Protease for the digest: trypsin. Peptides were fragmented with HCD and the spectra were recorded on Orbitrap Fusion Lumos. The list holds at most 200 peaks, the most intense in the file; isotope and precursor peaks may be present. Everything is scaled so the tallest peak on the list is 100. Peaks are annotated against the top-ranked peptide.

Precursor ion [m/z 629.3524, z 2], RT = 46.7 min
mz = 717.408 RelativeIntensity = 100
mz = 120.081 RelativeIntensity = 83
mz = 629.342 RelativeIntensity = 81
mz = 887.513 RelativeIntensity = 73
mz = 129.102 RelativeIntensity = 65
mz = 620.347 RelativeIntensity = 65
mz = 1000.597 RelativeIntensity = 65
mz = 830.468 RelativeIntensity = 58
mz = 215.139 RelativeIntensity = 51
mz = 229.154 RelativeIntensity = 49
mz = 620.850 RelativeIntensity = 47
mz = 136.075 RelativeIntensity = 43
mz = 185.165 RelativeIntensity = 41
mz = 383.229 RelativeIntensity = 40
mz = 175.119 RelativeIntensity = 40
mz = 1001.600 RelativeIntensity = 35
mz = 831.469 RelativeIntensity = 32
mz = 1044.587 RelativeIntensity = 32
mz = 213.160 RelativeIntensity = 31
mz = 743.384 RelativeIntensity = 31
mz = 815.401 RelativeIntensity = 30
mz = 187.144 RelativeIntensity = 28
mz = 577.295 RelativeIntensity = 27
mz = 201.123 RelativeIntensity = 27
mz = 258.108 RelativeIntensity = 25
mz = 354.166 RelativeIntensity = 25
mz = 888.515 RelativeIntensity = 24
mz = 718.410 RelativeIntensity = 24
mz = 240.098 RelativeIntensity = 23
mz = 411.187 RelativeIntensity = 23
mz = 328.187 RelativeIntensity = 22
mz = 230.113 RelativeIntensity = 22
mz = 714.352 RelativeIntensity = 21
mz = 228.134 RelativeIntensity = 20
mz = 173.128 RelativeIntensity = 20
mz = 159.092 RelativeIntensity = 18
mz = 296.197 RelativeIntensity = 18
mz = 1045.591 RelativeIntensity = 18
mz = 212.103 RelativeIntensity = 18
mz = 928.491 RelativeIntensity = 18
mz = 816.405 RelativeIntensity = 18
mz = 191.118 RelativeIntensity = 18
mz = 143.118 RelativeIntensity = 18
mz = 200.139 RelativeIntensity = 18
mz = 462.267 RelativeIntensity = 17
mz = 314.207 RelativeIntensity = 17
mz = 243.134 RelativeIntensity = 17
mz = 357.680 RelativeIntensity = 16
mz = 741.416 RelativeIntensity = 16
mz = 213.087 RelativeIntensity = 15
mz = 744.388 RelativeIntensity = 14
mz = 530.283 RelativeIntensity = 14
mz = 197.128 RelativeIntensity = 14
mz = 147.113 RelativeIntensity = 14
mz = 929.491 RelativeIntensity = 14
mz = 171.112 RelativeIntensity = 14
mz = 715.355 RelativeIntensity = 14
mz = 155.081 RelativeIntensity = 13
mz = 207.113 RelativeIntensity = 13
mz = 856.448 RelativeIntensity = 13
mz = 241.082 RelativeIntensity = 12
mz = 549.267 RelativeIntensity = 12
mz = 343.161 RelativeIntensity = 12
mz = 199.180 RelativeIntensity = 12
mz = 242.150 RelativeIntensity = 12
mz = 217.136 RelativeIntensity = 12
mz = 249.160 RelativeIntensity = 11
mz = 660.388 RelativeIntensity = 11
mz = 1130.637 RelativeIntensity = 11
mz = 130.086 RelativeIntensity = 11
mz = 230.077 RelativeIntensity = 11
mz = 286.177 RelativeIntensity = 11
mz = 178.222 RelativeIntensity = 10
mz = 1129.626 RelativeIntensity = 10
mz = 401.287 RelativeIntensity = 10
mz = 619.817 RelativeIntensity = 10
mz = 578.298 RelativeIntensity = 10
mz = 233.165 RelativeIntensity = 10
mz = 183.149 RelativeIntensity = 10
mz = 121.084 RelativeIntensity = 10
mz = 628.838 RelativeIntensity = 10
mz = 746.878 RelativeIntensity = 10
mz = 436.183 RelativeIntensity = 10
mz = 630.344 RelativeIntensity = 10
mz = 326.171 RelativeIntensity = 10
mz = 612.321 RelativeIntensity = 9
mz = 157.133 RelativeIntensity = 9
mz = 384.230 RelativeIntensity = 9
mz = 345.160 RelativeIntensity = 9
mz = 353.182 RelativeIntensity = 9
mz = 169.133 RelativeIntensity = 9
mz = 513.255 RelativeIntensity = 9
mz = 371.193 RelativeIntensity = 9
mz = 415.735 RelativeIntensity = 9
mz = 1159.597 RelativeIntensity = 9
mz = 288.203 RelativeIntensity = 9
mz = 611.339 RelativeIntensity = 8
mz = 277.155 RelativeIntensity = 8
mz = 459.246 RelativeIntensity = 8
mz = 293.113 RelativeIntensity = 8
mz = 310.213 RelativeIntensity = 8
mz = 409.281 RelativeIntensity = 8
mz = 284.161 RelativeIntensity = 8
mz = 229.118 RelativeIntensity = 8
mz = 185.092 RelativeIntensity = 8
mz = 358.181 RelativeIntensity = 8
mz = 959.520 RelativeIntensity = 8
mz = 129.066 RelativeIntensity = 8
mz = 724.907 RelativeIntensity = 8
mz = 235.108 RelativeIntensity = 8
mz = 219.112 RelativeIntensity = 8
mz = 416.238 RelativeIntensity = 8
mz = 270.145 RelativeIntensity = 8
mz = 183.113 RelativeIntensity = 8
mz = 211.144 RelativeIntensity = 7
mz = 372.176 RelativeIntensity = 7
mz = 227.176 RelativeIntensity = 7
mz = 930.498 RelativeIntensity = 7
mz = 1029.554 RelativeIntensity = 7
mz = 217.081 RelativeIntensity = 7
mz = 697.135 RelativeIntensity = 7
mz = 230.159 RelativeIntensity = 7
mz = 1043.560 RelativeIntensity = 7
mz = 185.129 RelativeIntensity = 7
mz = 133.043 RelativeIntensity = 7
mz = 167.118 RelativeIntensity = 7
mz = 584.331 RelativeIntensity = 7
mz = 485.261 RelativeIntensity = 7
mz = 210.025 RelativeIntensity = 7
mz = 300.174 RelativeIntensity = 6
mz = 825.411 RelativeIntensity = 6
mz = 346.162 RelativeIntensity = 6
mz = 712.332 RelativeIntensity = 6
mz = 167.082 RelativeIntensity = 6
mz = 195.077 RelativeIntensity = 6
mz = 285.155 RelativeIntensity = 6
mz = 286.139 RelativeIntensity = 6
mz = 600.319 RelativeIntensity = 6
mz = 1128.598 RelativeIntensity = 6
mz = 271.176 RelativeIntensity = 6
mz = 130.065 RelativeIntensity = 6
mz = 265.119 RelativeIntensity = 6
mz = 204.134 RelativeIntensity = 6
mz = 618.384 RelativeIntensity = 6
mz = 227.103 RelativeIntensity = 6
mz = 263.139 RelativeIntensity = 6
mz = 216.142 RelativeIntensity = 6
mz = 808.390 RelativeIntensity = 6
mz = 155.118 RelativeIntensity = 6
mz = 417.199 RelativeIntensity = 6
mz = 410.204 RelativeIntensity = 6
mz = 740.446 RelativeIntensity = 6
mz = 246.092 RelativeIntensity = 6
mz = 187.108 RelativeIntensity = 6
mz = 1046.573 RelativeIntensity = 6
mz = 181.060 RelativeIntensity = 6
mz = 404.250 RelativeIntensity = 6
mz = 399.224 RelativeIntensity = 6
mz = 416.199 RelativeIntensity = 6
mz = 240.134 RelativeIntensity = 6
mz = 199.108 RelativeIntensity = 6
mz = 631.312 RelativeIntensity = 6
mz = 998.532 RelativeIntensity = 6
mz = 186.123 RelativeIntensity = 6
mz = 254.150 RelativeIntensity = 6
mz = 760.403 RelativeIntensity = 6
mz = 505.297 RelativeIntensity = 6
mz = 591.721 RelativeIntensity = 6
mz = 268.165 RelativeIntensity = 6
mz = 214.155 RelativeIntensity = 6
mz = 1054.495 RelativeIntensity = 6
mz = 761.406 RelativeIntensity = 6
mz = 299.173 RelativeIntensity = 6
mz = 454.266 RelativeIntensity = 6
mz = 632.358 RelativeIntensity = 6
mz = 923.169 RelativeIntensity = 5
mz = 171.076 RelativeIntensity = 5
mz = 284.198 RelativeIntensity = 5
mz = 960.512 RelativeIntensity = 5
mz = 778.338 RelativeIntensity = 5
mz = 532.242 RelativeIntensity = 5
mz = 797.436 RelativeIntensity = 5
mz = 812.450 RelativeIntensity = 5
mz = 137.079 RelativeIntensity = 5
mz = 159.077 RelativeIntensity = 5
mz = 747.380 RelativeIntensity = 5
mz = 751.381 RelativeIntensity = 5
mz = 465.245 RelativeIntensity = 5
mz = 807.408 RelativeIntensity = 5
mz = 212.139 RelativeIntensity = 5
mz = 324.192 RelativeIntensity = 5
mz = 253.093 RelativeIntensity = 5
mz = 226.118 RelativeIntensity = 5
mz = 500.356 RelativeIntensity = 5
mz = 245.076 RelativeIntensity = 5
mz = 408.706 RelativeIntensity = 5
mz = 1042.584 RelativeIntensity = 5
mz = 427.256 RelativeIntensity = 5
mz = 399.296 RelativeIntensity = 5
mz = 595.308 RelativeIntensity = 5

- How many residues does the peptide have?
  It contains 11 residues.

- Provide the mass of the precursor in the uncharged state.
  1256.690 Da, i.e. (m/z − 1.00728) × 2.

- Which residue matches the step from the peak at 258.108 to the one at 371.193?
  The gap comes to 113.085. The residue that fits is leucine or isoleucine (L/I), residue mass 113.084.

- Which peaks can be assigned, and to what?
  y1 +R (175.119), y2 +I (288.203), y3 +L (401.287), y4 +V (500.356), y5 +C[Carbamidomethyl] (660.388), y6 +G (717.408), y8 +GL (887.513), y9 +L (1000.597), b2 +QE (258.108), b3 +L (371.193), y2-NH3 (271.176), b2-H2O (240.098), b2-NH3 (241.082), b3-H2O (353.182), b3-NH3 (354.166), b4-H2O (410.204), b4-NH3 (411.187), a2 (230.113), prec-H2O²⁺ (620.347), internal GLG (228.134), internal LGL (284.198), immonium C(cam) (133.043), prec-H2O²⁺ iso1 (620.850), y6 iso1 (718.410), y8 iso1 (888.515), y9 iso1 (1001.600)

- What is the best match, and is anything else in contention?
  QELGLGC[Carbamidomethyl]VLIR
Reliability: secure

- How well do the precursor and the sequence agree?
  m/z calculated: 629.3528. Resulting error: -0.7 ppm.

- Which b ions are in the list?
  b2 and b3.

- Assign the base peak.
  m/z 717.408 = y6; the last 6 residues (GCVLIR), charge 1+.